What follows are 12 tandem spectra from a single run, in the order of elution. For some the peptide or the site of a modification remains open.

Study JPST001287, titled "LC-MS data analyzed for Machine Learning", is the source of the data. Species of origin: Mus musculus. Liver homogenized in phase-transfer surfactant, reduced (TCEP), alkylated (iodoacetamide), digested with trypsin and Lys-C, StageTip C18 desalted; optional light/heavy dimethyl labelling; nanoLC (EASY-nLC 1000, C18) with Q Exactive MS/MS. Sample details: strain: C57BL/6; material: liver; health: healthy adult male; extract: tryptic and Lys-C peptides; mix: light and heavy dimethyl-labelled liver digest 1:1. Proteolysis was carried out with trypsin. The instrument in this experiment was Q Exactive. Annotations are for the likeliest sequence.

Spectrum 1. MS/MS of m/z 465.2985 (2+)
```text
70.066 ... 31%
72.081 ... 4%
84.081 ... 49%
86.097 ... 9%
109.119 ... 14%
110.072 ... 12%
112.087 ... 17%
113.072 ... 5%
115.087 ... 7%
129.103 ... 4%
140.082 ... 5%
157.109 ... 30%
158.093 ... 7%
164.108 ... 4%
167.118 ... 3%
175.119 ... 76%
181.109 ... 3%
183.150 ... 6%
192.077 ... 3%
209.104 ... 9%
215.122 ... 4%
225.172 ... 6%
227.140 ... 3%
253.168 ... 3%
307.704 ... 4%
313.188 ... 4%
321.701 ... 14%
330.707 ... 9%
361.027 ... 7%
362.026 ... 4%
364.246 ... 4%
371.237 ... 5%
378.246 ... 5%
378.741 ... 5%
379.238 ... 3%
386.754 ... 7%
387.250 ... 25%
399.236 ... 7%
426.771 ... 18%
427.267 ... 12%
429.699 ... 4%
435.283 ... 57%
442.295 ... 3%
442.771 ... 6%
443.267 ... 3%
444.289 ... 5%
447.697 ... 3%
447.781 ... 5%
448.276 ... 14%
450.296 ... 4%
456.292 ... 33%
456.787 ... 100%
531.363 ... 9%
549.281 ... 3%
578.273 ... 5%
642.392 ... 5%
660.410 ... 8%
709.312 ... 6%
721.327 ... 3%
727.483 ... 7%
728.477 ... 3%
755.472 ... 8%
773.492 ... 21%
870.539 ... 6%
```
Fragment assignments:
456.787: precursor-NH3^2
175.119: y(1)
456.292: precursor-H2O^2
157.109: y(1)-H2O
387.250: y(6)^2
773.492: y(6)
112.087: imm(R-NH3)
321.701: b(5)^2
330.707: y(5)^2
86.097: imm(L/I)
531.363: y(4)
660.410: y(5)
755.472: b(6)
158.093: y(1)-NH3
399.236: b(3)
727.483: a(6)
378.741: y(6)-NH3^2
642.392: b(5)
371.237: a(3)
378.246: b(6)^2
313.188: b(5)-NH3^2
253.168: b(2)-NH3
Sequence: RLESK[Dimethyl]IR 85%; anything else 15%
Stretches of unproven order: S4-K5

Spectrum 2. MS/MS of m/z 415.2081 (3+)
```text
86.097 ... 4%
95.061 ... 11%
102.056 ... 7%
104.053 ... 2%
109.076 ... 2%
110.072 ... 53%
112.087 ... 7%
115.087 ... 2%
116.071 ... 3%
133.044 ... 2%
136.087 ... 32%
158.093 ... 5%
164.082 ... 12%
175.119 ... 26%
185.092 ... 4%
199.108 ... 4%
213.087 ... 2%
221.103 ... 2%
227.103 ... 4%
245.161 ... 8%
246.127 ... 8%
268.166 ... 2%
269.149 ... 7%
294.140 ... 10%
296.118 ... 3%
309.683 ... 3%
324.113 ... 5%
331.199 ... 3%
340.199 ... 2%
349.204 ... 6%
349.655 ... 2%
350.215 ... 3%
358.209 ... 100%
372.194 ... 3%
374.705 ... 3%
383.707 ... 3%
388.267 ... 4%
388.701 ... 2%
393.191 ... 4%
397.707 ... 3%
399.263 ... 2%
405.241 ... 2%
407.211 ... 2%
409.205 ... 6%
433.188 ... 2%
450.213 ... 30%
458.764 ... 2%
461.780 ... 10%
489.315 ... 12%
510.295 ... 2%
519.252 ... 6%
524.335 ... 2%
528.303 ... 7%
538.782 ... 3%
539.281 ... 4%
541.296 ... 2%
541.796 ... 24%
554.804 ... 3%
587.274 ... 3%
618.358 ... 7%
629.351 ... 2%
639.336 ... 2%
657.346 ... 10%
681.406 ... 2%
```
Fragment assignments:
110.072: imm(H)
450.213: y(4)
175.119: y(1)
294.140: y(5)^2
657.346: b(5)
269.149: b(2)-NH3
112.087: imm(R-NH3)
528.303: b(4)
102.056: a(1)
409.205: precursor-H2O^3
158.093: y(1)-NH3
86.097: imm(L/I)
393.191: y(3)
397.707: b(6)^2
372.194: y(9)^3
587.274: y(5)
104.053: imm(M)
349.655: y(6)-H2O^2
629.351: a(5)
399.263: b(3)
388.701: b(6)-H2O^2
510.295: b(4)-H2O
268.166: b(2)-H2O
433.188: y(4)-NH3
639.336: b(5)-H2O
Sequence: EK[Dimethyl]IEEHGSMR 90%
Stretches of unproven order: K2-I3, S8-M9

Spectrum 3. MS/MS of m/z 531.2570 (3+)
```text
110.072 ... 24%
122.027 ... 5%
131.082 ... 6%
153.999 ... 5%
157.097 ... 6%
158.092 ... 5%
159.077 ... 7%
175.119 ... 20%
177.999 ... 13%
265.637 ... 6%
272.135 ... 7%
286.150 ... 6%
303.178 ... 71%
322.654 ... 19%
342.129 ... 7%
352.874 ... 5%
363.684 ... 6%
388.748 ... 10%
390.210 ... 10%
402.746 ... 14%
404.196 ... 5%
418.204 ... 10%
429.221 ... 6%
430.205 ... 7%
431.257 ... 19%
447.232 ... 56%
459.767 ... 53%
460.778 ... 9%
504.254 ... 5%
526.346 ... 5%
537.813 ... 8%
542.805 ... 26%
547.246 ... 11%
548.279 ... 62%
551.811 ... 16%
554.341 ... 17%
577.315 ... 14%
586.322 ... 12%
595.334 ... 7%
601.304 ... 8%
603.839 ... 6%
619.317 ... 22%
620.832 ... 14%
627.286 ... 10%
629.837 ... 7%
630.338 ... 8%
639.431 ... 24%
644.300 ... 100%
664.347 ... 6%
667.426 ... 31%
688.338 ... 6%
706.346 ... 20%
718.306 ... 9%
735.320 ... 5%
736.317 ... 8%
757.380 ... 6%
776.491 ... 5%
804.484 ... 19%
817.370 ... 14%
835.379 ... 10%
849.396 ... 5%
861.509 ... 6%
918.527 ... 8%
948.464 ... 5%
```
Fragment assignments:
644.300: y(5)
303.178: y(2)
175.119: y(1)
322.654: y(5)^2
817.370: b(7)-H2O
547.246: y(4)
835.379: b(7)
418.204: y(3)
342.129: PED internal
757.380: y(6)
157.097: b(2)
286.150: y(2)-NH3
158.092: y(1)-NH3
948.464: b(8)
Sequence: VGTK[Dimethyl]C[Carbamidomethyl]C[Carbamidomethyl]TLPEDQR 85%; anything else 15%
Stretches of unproven order: V1-G2, T3-T7

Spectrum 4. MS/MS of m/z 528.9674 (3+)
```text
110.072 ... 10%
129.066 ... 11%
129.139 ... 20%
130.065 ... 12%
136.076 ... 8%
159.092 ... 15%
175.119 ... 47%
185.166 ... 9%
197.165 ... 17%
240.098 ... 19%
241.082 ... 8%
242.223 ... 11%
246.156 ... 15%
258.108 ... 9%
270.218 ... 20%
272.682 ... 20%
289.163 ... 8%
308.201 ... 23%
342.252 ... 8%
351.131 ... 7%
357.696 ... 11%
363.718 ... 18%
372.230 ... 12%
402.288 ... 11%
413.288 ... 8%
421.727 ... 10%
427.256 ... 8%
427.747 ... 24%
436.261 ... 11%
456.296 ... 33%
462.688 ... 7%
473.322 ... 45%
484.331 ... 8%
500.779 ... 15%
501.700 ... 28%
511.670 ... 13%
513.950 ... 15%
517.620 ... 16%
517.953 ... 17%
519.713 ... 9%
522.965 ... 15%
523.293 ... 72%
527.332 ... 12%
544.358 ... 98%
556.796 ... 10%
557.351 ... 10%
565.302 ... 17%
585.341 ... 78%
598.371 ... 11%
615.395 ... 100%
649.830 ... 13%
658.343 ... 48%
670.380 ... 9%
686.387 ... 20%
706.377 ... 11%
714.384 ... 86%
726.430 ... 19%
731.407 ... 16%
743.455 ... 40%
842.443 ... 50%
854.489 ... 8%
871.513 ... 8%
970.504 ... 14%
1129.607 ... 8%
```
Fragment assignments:
615.395: y(6)
544.358: y(5)
714.384: b(5)
585.341: b(4)
523.293: precursor-NH3^3
842.443: b(6)
658.343: y(11)^2
175.119: y(1)
473.322: y(4)
743.455: y(7)
456.296: b(3)
427.747: y(8)-NH3^2
308.201: y(6)^2
272.682: y(5)^2
686.387: a(5)
270.218: b(2)
129.139: a(1)
240.098: EQ-H2O internal
726.430: y(7)-NH3
363.718: y(7)-NH3^2
565.302: y(10)^2
500.779: y(9)^2
159.092: imm(W)
246.156: y(2)
522.965: precursor-H2O^3
970.504: b(7)
649.830: y(11)-NH3^2
372.230: y(7)^2
527.332: y(5)-NH3
402.288: y(3)
357.696: b(5)^2
706.377: y(12)-NH3^2
436.261: y(8)^2
242.223: a(2)
598.371: y(6)-NH3
421.727: b(6)^2
556.796: b(9)^2
670.380: b(11)^2
258.108: EQ internal
871.513: y(8)
1129.607: y(10)
854.489: y(8)-NH3
Sequence: K[Dimethyl]LWEEQQAAAK[Dimethyl]AR 90%
Stretches of unproven order: K1-L2

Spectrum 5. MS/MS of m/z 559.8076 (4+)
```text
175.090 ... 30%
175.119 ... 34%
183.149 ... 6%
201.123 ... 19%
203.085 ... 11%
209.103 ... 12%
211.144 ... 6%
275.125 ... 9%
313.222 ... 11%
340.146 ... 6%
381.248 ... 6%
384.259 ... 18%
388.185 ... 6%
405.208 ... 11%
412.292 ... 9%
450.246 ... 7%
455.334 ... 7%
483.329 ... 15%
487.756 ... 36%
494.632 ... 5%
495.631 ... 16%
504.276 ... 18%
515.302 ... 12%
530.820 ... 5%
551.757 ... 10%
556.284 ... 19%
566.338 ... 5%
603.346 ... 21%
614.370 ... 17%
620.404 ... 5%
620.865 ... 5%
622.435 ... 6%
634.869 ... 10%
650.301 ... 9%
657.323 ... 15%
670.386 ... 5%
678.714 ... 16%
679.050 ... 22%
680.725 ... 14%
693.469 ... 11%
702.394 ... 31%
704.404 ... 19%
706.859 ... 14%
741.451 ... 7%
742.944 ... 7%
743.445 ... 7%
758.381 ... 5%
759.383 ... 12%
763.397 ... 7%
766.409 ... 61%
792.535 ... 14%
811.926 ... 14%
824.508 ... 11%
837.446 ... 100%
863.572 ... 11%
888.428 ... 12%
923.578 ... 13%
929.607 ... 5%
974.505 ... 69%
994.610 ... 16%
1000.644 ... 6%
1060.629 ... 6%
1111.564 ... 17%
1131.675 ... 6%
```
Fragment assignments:
837.446: y(7)
974.505: y(8)
766.409: y(6)
487.756: y(8)^2
175.119: y(1)
702.394: y(19)^3
175.090: a(2)
679.050: y(18)^3+i
603.346: y(5)
556.284: y(9)^2
201.123: VT internal
384.259: AGVK[Dimethyl] internal
504.276: y(4)
614.370: b(6)
1111.564: y(9)
994.610: b(10)
678.714: y(18)^3
657.323: y(11)^2
811.926: y(14)^2
706.859: y(12)^2
923.578: b(9)
209.103: HA internal
515.302: b(5)
824.508: b(8)
203.085: b(2)
405.208: y(3)
313.222: GVK[Dimethyl] internal
275.125: HH internal
412.292: GVK[Dimethyl]V internal
763.397: y(13)^2
340.146: AMH internal
381.248: PLVA internal
211.144: PL internal
183.149: PL-CO internal
388.185: y(3)-NH3
Sequence: MAGVK[Dimethyl]VPLVAMHHAYVVTER 85%; anything else 15%
Stretches of unproven order: G3-K5, T18-E19

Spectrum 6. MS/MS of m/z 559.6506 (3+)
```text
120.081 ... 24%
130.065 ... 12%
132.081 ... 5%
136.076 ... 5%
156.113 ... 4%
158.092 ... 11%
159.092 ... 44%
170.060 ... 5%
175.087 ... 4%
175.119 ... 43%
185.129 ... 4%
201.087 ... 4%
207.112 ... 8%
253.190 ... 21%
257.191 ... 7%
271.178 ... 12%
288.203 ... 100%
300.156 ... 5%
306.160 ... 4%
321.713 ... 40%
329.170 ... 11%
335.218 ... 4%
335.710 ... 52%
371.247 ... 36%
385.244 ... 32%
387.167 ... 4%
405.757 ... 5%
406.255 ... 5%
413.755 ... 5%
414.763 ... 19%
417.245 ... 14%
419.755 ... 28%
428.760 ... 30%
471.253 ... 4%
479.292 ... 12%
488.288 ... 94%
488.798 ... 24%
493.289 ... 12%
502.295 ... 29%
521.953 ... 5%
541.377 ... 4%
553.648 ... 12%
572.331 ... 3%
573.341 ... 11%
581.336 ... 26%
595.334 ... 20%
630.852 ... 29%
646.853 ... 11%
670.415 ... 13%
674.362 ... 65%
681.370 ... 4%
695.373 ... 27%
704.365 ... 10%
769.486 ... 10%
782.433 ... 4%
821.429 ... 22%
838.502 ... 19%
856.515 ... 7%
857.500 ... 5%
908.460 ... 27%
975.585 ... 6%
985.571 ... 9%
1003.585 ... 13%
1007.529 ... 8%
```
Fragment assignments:
288.203: y(2)
674.362: y(5)
335.710: b(5)^2
159.092: imm(W)
175.119: y(1)
385.244: b(3)
428.760: b(7)^2
502.295: b(8)^2
630.852: b(10)^2
419.755: b(7)-H2O^2
695.373: b(11)^2
908.460: y(7)
120.081: imm(F)
821.429: y(6)
253.190: b(2)-NH3
595.334: b(9)^2
838.502: b(7)-H2O
417.245: y(3)
1003.585: b(8)
670.415: b(5)
493.289: b(8)-H2O^2
553.648: precursor-H2O^3
271.178: y(2)-NH3
158.092: y(1)-NH3
646.853: y(10)^2
329.170: y(5)-NH3^2
769.486: b(6)
704.365: y(11)^2
985.571: b(8)-H2O
1007.529: y(8)
856.515: b(7)
975.585: a(8)
521.953: y(12)^3
782.433: y(12)^2
201.087: AE internal
471.253: y(4)-NH3
387.167: WAE internal
Sequence: LK[Dimethyl]DK[Dimethyl]EVSFWAELR 90%
Stretches of unproven order: K4-E5

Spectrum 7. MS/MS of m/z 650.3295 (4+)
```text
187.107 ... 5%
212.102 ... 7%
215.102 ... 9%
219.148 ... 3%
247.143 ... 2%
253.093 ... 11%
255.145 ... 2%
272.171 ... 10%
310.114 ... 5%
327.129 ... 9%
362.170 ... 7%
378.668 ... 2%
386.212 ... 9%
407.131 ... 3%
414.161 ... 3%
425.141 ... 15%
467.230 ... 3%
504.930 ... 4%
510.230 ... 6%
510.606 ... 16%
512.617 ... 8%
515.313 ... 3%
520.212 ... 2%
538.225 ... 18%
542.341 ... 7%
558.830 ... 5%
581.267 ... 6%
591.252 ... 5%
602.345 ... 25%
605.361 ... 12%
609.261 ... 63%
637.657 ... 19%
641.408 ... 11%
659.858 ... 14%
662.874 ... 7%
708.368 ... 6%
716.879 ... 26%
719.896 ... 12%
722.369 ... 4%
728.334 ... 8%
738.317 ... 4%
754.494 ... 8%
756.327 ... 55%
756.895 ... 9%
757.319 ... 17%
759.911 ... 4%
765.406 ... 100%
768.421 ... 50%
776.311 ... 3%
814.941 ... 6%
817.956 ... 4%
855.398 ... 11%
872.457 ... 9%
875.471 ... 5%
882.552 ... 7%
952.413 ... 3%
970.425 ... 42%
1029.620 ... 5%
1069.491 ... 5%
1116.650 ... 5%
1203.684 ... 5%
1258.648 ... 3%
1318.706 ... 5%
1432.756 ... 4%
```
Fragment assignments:
765.406: y(13)^2
609.261: b(6)
756.327: b(7)
970.425: b(9)
716.879: y(12)^2
602.345: y(10)^2
538.225: b(5)
510.606: y(13)^3
425.141: b(4)
659.858: y(11)^2
855.398: b(8)
253.093: b(2)
641.408: y(5)
272.171: y(2)
756.895: y(13)-NH3^2
327.129: PND internal
872.457: y(15)^2
215.102: VD internal
386.212: y(3)
728.334: a(7)
754.494: y(6)
362.170: FVD internal
542.341: y(4)
882.552: y(7)
212.102: PN internal
510.230: a(5)
814.941: y(14)^2
708.368: y(12)-NH3^2
581.267: a(6)
591.252: b(6)-H2O
1029.620: y(8)
1116.650: y(9)
310.114: b(3)
558.830: y(9)^2
187.107: VD-CO internal
1203.684: y(10)
1069.491: b(10)
1318.706: y(11)
1432.756: y(12)
738.317: b(7)-H2O
515.313: y(8)^2
219.148: FV-CO internal
414.161: PNDS internal
952.413: b(9)-H2O
407.131: b(4)-H2O
520.212: b(5)-H2O
378.668: b(7)^2
255.145: y(2)-NH3
247.143: FV internal
Sequence: DHGDLAFVDVPNDSSFQIVK[Dimethyl]NPR 90%
Stretches of unproven order: D1-H2, P22-R23

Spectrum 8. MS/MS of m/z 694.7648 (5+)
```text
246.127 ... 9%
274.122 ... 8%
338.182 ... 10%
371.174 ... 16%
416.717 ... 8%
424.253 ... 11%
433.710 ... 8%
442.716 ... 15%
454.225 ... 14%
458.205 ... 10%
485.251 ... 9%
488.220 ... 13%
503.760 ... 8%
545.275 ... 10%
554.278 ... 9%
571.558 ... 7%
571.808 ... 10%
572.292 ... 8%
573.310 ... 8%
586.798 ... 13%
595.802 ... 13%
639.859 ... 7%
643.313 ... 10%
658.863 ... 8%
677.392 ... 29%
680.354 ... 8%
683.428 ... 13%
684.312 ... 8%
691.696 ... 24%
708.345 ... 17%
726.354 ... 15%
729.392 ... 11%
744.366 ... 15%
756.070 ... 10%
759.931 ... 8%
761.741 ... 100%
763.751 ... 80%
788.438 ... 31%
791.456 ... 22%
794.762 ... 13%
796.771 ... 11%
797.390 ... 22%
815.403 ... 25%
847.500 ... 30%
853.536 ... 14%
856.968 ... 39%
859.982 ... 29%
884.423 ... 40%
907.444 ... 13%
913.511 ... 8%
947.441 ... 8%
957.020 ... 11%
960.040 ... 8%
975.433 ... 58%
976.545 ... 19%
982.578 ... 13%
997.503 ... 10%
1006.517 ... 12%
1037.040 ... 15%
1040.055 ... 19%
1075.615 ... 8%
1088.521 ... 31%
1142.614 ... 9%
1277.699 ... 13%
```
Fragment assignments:
761.741: y(22)^3
975.433: b(9)
856.968: y(17)^2
1088.521: b(10)
788.438: y(16)^2
847.500: y(8)
677.392: y(6)
815.403: b(8)
691.696: y(20)^3
797.390: b(8)-H2O
976.545: y(9)
708.345: PIC[Carbamidomethyl]SLH internal
371.174: PIC[Carbamidomethyl] internal
1037.040: y(20)^2
744.366: b(7)
726.354: b(7)-H2O
488.220: b(9)^2
1277.699: y(12)
794.762: y(23)^3
424.253: y(8)^2
957.020: y(19)^2
729.392: y(21)^3
338.182: b(3)
458.205: PIC[Carbamidomethyl]S internal
643.313: b(6)
554.278: b(5)-H2O
485.251: b(4)
246.127: C[Carbamidomethyl]L-CO internal
1075.615: y(10)
759.931: y(15)^2
274.122: C[Carbamidomethyl]L internal
913.511: y(18)^2
947.441: a(9)
Sequence: ISHFSATAC[Carbamidomethyl]LVPIC[Carbamidomethyl]SLHGAAVTTVEGIGSTK[Dimethyl]TR 85%; anything else 15%
Stretches of unproven order: I1-H3, S5-A6, A19-V21, G26-I27, G28-R33

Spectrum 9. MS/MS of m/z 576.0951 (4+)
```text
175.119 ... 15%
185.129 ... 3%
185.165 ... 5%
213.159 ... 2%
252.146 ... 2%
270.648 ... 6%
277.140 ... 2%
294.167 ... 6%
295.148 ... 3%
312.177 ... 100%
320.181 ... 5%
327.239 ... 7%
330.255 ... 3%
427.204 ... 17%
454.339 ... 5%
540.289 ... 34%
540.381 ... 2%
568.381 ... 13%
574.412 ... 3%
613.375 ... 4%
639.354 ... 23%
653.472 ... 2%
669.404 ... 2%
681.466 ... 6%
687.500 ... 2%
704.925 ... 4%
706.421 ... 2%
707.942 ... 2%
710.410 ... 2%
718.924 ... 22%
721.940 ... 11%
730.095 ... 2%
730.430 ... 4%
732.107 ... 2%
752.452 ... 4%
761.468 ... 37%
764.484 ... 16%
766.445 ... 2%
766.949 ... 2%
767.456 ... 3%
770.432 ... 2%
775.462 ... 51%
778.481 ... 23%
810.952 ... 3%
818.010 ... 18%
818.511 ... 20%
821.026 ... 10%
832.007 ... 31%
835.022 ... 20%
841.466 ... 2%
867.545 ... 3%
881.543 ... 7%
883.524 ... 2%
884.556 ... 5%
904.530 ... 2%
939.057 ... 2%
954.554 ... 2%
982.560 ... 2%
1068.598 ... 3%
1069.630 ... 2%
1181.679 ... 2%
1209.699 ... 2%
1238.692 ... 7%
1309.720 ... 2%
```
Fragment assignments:
312.177: y(2)
775.462: b(15)^2
540.289: y(4)
832.007: b(16)^2
639.354: y(5)
718.924: b(14)^2
427.204: y(3)
175.119: y(1)
568.381: b(5)
881.543: b(17)^2
681.466: b(6)
270.648: y(4)^2
294.167: y(2)-H2O
185.165: LV-CO internal
454.339: b(4)
320.181: y(5)^2
730.430: y(20)^3+i
613.375: b(11)^2
810.952: y(15)^2
185.129: b(2)
295.148: y(2)-NH3
767.456: b(15)-NH3^2+i
730.095: y(20)^3
766.949: b(15)-NH3^2
706.421: y(19)^3
213.159: LV internal
653.472: a(6)
904.530: y(8)-H2O
710.410: b(14)-NH3^2
Sequence: LALK[Dimethyl]NIASMVRPGGLLVIDHR 85%; anything else 15%
Stretches of unproven order: L3-K4, A7-R11, P12-G14

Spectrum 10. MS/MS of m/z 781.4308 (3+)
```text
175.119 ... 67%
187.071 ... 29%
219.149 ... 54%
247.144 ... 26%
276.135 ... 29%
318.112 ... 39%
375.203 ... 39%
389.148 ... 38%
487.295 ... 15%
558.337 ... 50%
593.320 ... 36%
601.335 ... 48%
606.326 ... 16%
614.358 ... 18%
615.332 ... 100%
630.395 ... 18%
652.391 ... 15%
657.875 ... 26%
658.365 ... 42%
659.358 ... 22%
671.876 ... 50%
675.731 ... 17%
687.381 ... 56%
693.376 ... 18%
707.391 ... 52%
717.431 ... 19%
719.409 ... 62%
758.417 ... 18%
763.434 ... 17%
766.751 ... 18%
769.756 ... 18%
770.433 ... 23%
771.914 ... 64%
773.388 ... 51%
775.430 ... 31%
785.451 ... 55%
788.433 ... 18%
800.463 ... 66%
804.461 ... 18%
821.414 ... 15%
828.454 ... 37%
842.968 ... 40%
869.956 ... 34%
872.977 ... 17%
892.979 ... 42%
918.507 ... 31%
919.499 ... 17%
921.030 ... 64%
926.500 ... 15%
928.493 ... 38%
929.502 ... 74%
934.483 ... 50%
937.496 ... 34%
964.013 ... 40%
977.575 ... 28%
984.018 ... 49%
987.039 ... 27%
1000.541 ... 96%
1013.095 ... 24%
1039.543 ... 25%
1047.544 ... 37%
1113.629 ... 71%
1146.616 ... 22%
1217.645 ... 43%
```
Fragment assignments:
615.332: b(11)^2
1000.541: y(9)
929.502: y(8)
1113.629: y(10)
175.119: y(1)
800.463: y(7)
771.914: b(14)^2
921.030: y(16)^2
719.409: y(19)^3
687.381: y(6)
785.451: y(14)^2
707.391: b(13)^2
773.388: b(7)
558.337: y(5)
671.876: b(12)^2
658.365: b(6)
892.979: b(16)^2
964.013: b(18)^2
842.968: y(15)^2
318.112: b(3)
928.493: b(17)^2
389.148: b(4)
828.454: b(15)^2
775.430: precursor-H2O^3
187.071: b(2)
977.575: y(17)^2
1013.095: y(18)^2
919.499: b(17)-H2O^2
675.731: y(18)^3
606.326: b(11)-H2O^2
487.295: y(4)
Sequence: GEMAIK[Dimethyl]DAQTK[Dimethyl]LAELEAALQR 90%
Stretches of unproven order: G1-E2, A8-K11, L19-Q20

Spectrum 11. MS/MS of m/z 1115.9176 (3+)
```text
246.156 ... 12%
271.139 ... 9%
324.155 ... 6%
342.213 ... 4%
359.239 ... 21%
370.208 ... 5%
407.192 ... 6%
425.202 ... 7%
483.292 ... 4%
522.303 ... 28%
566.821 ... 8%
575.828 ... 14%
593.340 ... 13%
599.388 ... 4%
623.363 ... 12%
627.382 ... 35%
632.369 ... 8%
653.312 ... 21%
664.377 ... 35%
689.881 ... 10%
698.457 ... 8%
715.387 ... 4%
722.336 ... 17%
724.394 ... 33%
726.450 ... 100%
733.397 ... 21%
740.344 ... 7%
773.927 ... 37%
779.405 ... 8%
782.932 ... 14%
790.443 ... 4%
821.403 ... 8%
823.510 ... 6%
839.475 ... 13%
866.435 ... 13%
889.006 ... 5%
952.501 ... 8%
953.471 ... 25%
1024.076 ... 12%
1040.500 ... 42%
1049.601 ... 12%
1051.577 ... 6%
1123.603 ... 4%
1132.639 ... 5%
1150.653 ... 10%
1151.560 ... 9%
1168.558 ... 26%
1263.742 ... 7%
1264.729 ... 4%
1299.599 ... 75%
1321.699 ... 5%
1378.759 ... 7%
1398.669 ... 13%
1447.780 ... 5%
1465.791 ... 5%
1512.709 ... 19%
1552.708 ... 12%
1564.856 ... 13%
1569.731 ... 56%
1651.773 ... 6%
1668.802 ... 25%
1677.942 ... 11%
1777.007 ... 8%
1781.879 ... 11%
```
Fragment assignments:
726.450: b(8)
1299.599: y(12)
1569.731: y(15)
1040.500: y(10)
773.927: b(16)-H2O^2
664.377: y(6)
627.382: b(7)
724.394: b(15)-H2O^2
522.303: y(4)
1168.558: y(11)
1668.802: y(16)
953.471: y(9)
359.239: y(3)
653.312: PPETID internal
733.397: b(15)^2
1512.709: y(14)
575.828: b(12)^2
782.932: b(16)^2
1564.856: b(16)
839.475: b(17)^2
866.435: y(8)
593.340: y(5)
1398.669: y(13)
246.156: y(2)
1552.708: y(15)-NH3
1049.601: b(11)
1024.076: b(21)^2
623.363: b(13)-H2O^2
1677.942: b(17)
1781.879: y(17)
1150.653: b(12)
689.881: b(14)^2
271.139: VGN internal
566.821: b(12)-H2O^2
632.369: b(13)^2
779.405: y(7)
1777.007: b(18)
698.457: a(8)
1378.759: b(14)
425.202: PPET internal
324.155: PPE internal
823.510: b(9)
1651.773: y(16)-NH3
889.006: b(18)^2
1447.780: b(15)-H2O
1132.639: b(12)-H2O
1465.791: b(15)
370.208: VGNV internal
599.388: a(7)
342.213: y(3)-NH3
Sequence: AALSAGK[Dimethyl]VPPETIDSVIVGNVMQSSSDAAYLAR 80%; anything else 20%

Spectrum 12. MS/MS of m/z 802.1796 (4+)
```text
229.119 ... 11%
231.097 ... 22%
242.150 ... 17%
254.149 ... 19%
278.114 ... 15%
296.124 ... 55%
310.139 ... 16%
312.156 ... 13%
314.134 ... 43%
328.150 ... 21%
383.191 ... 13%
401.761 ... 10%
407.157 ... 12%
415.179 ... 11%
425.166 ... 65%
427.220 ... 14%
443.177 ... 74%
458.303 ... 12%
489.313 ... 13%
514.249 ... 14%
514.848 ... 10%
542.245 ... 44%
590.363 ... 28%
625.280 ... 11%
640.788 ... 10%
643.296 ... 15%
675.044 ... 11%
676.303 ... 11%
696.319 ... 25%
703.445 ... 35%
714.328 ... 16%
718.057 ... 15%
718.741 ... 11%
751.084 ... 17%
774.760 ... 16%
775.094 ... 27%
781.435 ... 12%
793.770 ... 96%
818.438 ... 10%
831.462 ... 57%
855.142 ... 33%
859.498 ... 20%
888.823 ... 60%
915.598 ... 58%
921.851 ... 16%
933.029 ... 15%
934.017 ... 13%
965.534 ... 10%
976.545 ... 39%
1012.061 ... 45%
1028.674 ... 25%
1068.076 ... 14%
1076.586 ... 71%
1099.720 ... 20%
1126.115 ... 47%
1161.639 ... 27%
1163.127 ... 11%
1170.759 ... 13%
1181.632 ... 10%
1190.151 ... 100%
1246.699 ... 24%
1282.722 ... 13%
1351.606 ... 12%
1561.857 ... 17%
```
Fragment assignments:
1190.151: y(22)^2
793.770: y(22)^3
443.177: b(4)
1076.586: y(19)^2
425.166: b(4)-H2O
888.823: y(25)^3
915.598: y(8)
831.462: y(23)^3
296.124: b(3)-H2O
1126.115: y(20)^2
1012.061: y(18)^2
542.245: b(5)
314.134: b(3)
976.545: y(17)^2
703.445: y(6)
855.142: y(24)^3
590.363: y(5)
1161.639: y(21)^2
775.094: y(21)^3+i
696.319: b(7)-H2O
1028.674: y(9)
1246.699: y(23)^2
231.097: TE internal
328.150: PTE internal
1099.720: y(10)
859.498: y(15)^2
751.084: y(20)^3
1561.857: y(14)
242.150: AIG internal
714.328: b(7)
921.851: y(26)^3
310.139: PTE-H2O internal
774.760: y(21)^3
933.029: y(16)^2
643.296: b(6)
718.057: y(19)^3
427.220: PTEV internal
1068.076: y(19)-NH3^2
514.249: a(5)
489.313: y(4)
1170.759: y(11)
458.303: y(8)^2
781.435: y(14)^2
625.280: b(6)-H2O
415.179: a(4)
675.044: y(18)^3
229.119: EV internal
401.761: y(7)^2
1181.632: y(22)-NH3^2
514.848: y(9)^2
Sequence: DPTEVTAIGAVEASFK[Dimethyl]C[Carbamidomethyl]C[Carbamidomethyl]AAAIIVLTK[Dimethyl]TGR 90%
Stretches of unproven order: D1-T3, C17-A19, K27-R30